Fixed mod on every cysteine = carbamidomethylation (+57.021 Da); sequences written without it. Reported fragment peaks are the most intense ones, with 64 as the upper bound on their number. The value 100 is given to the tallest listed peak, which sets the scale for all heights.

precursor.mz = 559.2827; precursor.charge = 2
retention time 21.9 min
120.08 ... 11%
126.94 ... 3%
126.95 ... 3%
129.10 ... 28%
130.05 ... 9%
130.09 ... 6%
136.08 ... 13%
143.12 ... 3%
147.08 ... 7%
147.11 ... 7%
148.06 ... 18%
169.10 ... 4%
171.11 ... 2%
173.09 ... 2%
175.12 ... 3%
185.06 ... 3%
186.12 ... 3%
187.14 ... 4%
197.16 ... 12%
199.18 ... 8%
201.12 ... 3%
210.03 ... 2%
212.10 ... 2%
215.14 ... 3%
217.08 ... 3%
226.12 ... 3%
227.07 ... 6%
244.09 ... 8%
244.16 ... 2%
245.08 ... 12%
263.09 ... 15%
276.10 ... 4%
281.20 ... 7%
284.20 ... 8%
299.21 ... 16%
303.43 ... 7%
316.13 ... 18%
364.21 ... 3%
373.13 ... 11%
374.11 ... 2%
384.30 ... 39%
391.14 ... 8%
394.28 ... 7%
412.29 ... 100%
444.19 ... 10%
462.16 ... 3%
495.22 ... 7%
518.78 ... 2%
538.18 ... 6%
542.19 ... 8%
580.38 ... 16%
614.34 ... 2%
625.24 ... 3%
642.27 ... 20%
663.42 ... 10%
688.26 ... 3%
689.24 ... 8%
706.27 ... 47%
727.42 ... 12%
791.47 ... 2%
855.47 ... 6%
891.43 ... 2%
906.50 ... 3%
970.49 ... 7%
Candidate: KGLIPAM[+15.9949]QDE
ID confidence: 0.99
Lower-ranked matches: none close
Calculated mass: 1116.5485 Da
Share of listed intensity explained: 72%
Bonds covered: 7 of 9
Order taken from the database: K1-G2, P5-A6
Peak assignments: 148.06 = y1 | 263.09 = y2 | 391.14 = y3 | 538.18 = y4 | 706.27 = y6 | 186.12 = b2 | 299.21 = b3 | 412.29 = b4 | 580.38 = b6 | 727.42 = b7 | 364.21 = b7^2 | 855.47 = b8 | 970.49 = b9 | 130.05 = y1-18 | 245.08 = y2-18 | 373.13 = y3-18 | 642.27 = y6-64 | 688.26 = y6-18 | 689.24 = y6-17 | 169.10 = b2-17 | 281.20 = b3-18 | 394.28 = b4-18 | 663.42 = b7-64 | 384.30 = a4 | 143.12 = GL-28 internal | 171.11 = GL internal | 244.09 = QD internal | 276.10 = M[+15.9949]Q internal | 284.20 = GLI internal | 316.13 = PAM[+15.9949] internal | 444.19 = PAM[+15.9949]Q internal | 462.16 = AM[+15.9949]QD internal

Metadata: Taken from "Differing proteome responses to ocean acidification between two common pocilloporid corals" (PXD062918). The sample under study is from Stylophora pistillata. Recorded for this sample: material: whole body tissue; treatment: seawater pCO2 ~940 ppm; time: 62 days; medium: seawater at 28 C; method: Q Exactive HF, label-free. Digest: trypsin. Spectra were acquired by HCD fragmentation.